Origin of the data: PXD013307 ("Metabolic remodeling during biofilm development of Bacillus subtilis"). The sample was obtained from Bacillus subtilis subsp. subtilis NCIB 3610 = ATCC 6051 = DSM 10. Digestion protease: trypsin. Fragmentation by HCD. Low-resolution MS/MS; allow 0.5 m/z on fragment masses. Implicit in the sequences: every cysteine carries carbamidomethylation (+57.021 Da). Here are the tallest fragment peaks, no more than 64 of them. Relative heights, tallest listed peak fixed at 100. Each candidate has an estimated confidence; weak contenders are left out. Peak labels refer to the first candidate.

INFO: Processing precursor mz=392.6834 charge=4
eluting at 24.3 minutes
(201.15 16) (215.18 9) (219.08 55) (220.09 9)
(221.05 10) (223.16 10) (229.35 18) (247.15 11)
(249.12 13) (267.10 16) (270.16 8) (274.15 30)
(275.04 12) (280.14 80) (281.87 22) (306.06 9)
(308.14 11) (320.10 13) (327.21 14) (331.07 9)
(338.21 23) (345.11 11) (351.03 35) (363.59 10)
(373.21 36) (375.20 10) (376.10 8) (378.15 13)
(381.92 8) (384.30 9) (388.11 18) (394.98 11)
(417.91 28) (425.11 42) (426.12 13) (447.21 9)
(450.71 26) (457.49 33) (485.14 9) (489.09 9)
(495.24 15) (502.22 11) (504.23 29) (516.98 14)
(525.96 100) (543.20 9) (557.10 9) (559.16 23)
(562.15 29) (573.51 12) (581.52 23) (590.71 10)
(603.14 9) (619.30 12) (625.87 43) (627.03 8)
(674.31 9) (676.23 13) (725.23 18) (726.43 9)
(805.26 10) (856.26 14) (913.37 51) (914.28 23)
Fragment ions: 525.96 = y8++, 219.08 = b2, 913.37 = y7, 625.87 = y10++, 425.11 = y3, 351.03 = y8+++, 457.49 = y7++, 562.15 = y4, 338.21 = y2, 914.28 = y7 M+1, 725.23 = y5, 856.26 = y6, 426.12 = y3 M+1, 320.10 = y2-H2O, 590.71 = y9++, 726.43 = y5 M+1
Possible sequences: {"AFVAEHGMYHSYR": "99%"}
Mods: none; Chemical formula: C71H98N20O19S; Theoretical neutral mass: 1566.7038 Da; Precursor error: +0.5 ppm; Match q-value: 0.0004; From protein: Ribonucleoside-diphosphate reductase subunit alpha (nrdE, P50620); Protein positions: 563-575; Order taken from the database: A1-F2, Y12-R13